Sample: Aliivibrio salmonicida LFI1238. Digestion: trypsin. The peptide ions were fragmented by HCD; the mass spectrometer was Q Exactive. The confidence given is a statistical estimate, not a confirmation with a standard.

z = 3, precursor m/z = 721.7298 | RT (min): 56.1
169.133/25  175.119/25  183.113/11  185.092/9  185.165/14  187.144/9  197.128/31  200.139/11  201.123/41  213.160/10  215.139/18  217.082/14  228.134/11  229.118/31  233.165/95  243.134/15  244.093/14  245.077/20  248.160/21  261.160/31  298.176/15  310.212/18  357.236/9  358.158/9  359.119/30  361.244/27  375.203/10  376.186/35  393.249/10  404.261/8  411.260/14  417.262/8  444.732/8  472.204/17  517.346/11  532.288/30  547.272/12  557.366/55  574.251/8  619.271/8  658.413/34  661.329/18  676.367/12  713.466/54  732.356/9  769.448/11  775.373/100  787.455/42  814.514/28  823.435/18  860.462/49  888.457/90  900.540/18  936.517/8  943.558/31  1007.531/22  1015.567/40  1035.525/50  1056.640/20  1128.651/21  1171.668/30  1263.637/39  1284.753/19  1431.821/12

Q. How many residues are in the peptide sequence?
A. It contains 18 residues.

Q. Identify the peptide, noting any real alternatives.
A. RFLDENLFLDIETPVLTK (0.99)

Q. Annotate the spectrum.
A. 248.160 y2, 298.176 int(TPV), 310.212 int(PVL), 358.158 int(LDE), 359.119 int(DEN), 361.244 y3, 375.203 int(NLF), 376.186 int(FLD), 411.260 int(TPVL), 417.262 b3, 444.732 b7++, 472.204 int(LDEN), 532.288 b4, 557.366 y5, 658.413 y6, 661.329 b5, 769.448 y7-H2O, 775.373 b6, 787.455 y7, 860.462 a7, 888.457 b7, 900.540 y8, 1007.531 a8, 1015.567 y9, 1035.525 b8, 1128.651 y10, 1263.637 b10

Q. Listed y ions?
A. y2, y3, y5, y6, y7, y8, y9 and y10.

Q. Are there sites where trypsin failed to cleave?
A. Missed cleavage count: 1; located after R1.

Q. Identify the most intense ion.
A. Peak m/z 775.373 -> b6: the first 6 residues (RFLDEN), charge 1+.